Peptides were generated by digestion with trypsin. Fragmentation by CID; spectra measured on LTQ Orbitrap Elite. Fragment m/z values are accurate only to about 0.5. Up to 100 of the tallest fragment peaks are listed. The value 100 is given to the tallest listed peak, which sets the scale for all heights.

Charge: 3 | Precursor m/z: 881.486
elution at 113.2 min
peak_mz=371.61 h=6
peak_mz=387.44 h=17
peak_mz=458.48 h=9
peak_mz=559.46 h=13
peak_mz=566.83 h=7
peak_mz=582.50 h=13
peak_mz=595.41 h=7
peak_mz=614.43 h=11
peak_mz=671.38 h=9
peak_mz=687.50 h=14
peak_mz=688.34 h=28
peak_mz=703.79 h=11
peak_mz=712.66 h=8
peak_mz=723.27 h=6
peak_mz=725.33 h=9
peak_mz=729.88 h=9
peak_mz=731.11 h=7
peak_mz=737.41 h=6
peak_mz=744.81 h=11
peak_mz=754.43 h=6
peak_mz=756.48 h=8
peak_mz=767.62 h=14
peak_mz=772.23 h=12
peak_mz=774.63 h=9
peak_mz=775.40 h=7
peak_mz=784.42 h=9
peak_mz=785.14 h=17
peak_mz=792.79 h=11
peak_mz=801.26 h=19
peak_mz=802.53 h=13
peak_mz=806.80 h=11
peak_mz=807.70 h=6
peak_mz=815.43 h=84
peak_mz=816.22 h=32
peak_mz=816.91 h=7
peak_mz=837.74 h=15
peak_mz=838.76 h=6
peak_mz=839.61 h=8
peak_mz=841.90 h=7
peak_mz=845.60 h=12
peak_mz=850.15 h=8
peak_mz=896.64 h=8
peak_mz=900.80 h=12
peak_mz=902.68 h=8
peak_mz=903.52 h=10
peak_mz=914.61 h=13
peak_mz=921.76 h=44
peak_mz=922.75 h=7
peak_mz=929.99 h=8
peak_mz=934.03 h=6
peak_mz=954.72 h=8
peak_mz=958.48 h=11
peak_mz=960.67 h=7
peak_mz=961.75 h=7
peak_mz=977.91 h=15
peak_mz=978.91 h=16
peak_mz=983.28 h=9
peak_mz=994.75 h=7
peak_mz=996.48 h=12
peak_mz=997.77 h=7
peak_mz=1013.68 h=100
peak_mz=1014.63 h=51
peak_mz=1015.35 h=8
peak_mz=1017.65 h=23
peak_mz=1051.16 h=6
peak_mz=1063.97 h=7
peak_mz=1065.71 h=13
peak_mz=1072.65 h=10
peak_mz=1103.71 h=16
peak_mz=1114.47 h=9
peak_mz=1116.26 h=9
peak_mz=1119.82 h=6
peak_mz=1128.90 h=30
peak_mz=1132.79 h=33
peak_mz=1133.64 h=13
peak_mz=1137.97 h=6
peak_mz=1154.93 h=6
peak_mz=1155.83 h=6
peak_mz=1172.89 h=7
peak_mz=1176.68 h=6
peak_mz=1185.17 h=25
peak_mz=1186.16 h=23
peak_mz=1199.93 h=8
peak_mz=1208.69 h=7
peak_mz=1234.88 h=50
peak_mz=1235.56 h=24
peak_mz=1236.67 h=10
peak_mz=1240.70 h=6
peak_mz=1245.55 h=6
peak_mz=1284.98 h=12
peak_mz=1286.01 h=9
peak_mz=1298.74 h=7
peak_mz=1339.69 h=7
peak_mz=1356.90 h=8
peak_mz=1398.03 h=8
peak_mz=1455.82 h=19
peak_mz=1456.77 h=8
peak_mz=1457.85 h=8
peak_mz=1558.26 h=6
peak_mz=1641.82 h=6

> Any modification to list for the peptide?
Modifications to report: none.

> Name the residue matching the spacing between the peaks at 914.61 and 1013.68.
The gap amounts to 99.07; the matching residue is valine (V) at residue mass 99.07.

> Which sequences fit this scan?
* LNPLSYLLVDGVLIDGDASQTAIVR: 0.99

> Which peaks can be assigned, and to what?
y3 +IVR (387.44), y4 +A (458.48), y5 +T (559.46), y6 +Q (687.50), y7 +S (774.63), y8 +A (845.60), y9 +D (960.67), y10 +G (1017.65), y11 +D (1132.79), y11^2 (566.83), y12 +I (1245.55), y14 +VL (1457.85), y14^2 (729.88), y16^2 +DG (815.43), y18^2 +LV (921.76), b6 (688.34), b8 +LL (914.61), b9 +V (1013.68), b12 +DGV (1284.98), b13 +L (1398.03), b23^2 (1185.17), b24^2 +V (1234.88), b7-17 (784.42), b8-18 (896.64), b22-18^2 (1119.82), b22^2 or b10 (1128.90), b9 13C (1014.63), y11 13C (1133.64), b12 13C (1286.01)